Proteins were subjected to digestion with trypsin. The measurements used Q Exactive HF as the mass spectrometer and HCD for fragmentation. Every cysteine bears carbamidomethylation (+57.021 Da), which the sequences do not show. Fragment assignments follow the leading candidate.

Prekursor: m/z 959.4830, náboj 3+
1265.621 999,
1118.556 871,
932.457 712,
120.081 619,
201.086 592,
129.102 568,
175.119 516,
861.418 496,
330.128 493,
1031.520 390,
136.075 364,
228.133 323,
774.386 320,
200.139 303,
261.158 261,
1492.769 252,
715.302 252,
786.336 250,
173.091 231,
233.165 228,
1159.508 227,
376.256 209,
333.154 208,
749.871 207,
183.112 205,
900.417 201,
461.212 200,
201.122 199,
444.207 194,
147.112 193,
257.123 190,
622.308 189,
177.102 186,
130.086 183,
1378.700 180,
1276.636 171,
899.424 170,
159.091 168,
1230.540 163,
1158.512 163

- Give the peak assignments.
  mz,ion
175.119,y1+ +R
774.386,y6+
861.418,y7+ +S
932.457,y8+ +A
1031.520,y9+ +V
1118.556,y10+ +S
1265.621,y11+ +F
1378.700,y12+ +I
201.086,b2+ +AE
330.128,b3+ +E
749.871,b13++
173.091,a2+
200.139,int. IN-CO
228.133,int. IN
233.165,int. IF-CO
261.158,int. IF
120.081,imm. F
136.075,imm. Y

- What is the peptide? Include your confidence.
  AEEVKQDKDDIINIFSVASGHLYER, 0.99

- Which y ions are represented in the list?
  y1, y6, y7, y8, y9, y10, y11 and y12.

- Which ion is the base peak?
  The ion y11+ accounts for m/z 1265.621: the last 11 residues (FSVASGHLYER), charge 1+.

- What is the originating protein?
  UDP-glucose:glycoprotein glucosyltransferase 1 (Uggt1, Q6P5E4), residues 1245 to 1269.